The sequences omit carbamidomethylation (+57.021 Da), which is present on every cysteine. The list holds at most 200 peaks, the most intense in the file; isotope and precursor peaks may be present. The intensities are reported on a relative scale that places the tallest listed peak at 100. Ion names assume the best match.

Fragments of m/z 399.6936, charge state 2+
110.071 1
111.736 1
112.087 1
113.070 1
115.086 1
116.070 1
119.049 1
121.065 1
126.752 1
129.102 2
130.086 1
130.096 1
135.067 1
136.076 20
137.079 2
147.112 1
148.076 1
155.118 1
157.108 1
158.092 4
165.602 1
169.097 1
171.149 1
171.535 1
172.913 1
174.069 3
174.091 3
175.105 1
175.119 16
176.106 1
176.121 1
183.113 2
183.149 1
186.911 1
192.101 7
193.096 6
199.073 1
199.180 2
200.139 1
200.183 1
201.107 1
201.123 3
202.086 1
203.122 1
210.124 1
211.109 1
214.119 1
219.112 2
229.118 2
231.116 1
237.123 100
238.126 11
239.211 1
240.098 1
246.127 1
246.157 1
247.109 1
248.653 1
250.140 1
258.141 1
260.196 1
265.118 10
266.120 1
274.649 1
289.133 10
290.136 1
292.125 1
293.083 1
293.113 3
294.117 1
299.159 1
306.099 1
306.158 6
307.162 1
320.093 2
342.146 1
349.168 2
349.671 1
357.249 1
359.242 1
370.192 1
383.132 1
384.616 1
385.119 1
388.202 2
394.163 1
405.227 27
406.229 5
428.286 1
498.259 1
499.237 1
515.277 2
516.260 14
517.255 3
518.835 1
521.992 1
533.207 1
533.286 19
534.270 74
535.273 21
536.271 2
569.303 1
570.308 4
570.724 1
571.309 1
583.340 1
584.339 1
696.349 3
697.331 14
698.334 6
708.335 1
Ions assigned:
237.12 a2+
534.27 y4+
405.23 y3+
535.27 y4+ 13C
136.08 imm Y
175.12 y1+
516.26 y4-H2O+
697.33 y5+
238.13 a2+ 13C
289.13 y2-NH3+
265.12 b2+
698.33 y5+ 13C
306.16 y2+
406.23 y3+ 13C
158.09 y1-NH3+
201.12 internal Q[Deamidated]V-CO
293.11 internal YQ[Deamidated]
229.12 internal Q[Deamidated]V
388.20 y3-NH3+
137.08 imm Y 13C
349.17 y5++
247.11 b2-H2O+
203.12 internal VM-CO
290.14 y2-NH3+ 13C
266.12 b2+ 13C
307.16 y2+ 13C
176.12 y1+ 13C
231.12 internal VM
394.16 b3+
112.09 imm R-NH3
294.12 internal YQ[Deamidated] 13C
349.67 y5++ 13C
157.11 y1-H2O+
Candidate sequences:
- TYQ[Deamidated]VMR (prob. 99%)
Elemental formula: C34H55N9O11S
Monoisotopic mass: 797.3742 Da
Explained intensity: 79%
Bond coverage: 5 of 5
Taxon: Homo sapiens
Observed mass: 797.373 Da

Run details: Organism: Homo sapiens. The protein sample was treated with trypsin for digestion. The spectra were recorded with HCD fragmentation.